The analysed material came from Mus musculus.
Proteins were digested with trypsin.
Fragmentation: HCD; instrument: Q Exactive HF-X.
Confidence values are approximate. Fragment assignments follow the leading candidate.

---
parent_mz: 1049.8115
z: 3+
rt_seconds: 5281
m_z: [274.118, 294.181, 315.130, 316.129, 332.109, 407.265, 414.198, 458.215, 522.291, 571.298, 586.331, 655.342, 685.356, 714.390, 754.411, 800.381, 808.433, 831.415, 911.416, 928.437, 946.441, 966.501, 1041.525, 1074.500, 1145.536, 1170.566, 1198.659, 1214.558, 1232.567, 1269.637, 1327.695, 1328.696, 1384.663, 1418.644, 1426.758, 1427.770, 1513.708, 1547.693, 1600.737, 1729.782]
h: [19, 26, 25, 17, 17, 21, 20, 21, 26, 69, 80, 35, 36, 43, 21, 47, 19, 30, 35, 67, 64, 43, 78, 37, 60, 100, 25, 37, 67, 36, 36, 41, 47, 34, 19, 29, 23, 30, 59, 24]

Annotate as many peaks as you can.
mz,ion
1170.566,y9+
1041.525,y8+
571.298,b4+
928.437,y7+
1232.567,b10+
946.441,b7+
1145.536,b9+
1600.737,y13+
1384.663,y11+
800.381,y6+
1074.500,b8+
1214.558,b10-H2O+
685.356,y5+
1269.637,y10+
911.416,y7-NH3+
1418.644,b11+
831.415,b6+
1547.693,b12+
294.181,y2+
522.291,y4+
315.130,internal DQA
1729.782,y14+
1513.708,y12+
458.215,b3+
407.265,y3+
274.118,internal SW
332.109,internal SED
316.129,internal WE

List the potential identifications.
WRDLPYDQASWESEDVEIQDYDLFK
Confidence: almost certain, 99%

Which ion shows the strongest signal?
The peak at m/z 1170.566 comes from y9+, that is, the last 9 residues (EIQDYDLFK), charge 1+.

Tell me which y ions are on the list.
y2, y3, y4, y5, y6, y7, y8, y9, y10, y11, y12, y13 and y14.